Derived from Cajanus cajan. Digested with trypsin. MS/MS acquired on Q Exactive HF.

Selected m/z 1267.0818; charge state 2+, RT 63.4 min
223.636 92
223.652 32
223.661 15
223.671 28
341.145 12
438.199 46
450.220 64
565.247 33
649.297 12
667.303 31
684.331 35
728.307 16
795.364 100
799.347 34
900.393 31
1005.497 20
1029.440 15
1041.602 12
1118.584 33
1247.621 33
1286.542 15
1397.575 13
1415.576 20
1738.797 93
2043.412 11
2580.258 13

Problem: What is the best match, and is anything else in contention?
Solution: PPQDTQQPLLEQEETAYDSSEK
Conf.: confident

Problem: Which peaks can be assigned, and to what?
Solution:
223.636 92 ?
223.652 32 ?
223.661 15 ?
223.671 28 ?
341.145 12 internal PQD
438.199 46 b4
450.220 64 y4
565.247 33 y5
649.297 12 b6-H2O
667.303 31 b6
684.331 35 ?
728.307 16 y6
795.364 100 b7
799.347 34 y7
900.393 31 y8
1005.497 20 b9
1029.440 15 y9
1041.602 12 ?
1118.584 33 b10
1247.621 33 b11
1286.542 15 y11
1397.575 13 y12-H2O
1415.576 20 y12
1738.797 93 y15
2043.412 11 ?
2580.258 13 ?

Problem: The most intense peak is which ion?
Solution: The signal at m/z 795.364 is annotated b7: the first 7 residues (PPQDTQQ), charge 1+.